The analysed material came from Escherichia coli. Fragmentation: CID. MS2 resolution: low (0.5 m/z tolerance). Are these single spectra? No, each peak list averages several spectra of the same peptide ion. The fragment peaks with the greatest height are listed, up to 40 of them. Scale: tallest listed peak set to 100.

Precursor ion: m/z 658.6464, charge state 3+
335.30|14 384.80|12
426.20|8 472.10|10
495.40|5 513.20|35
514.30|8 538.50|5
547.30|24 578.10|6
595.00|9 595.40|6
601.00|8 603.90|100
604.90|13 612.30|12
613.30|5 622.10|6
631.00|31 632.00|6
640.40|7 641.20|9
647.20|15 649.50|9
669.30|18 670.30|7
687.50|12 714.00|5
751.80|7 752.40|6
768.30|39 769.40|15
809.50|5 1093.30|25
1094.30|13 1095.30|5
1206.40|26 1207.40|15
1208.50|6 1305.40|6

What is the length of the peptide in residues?
Residue count: 17.

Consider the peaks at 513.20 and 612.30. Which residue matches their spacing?
The step is 99.10; valine (V) has residue mass 99.07 and matches it.

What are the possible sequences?
Q[-17.0265]MNDEIHQNLVGVSNHR [0.99]

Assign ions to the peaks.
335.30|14 [y6++] 384.80|12 [y7++]
426.20|8 [y3] 472.10|10 [b4]
495.40|5 [n/a] 513.20|35 [y4]
514.30|8 [y4 M+1] 538.50|5 [n/a]
547.30|24 [b9++] 578.10|6 [y15+++]
595.00|9 [n/a] 595.40|6 [n/a]
601.00|8 [b5 or b16+++] 603.90|100 [b10++]
604.90|13 [n/a] 612.30|12 [y5]
613.30|5 [y5 M+1] 622.10|6 [n/a]
631.00|31 [y11++] 632.00|6 [n/a]
640.40|7 [n/a] 641.20|9 [n/a]
647.20|15 [n/a] 649.50|9 [n/a]
669.30|18 [y6] 670.30|7 [y6 M+1]
687.50|12 [y12++] 714.00|5 [n/a]
751.80|7 [y13++] 752.40|6 [n/a]
768.30|39 [y7] 769.40|15 [y7 M+1]
809.50|5 [y14++] 1093.30|25 [b9]
1094.30|13 [b9 M+1] 1095.30|5 [n/a]
1206.40|26 [b10] 1207.40|15 [b10 M+1]
1208.50|6 [n/a] 1305.40|6 [b11]

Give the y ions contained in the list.
y3, y4, y5, y6, y7, y11, y12, y13, y14 and y15.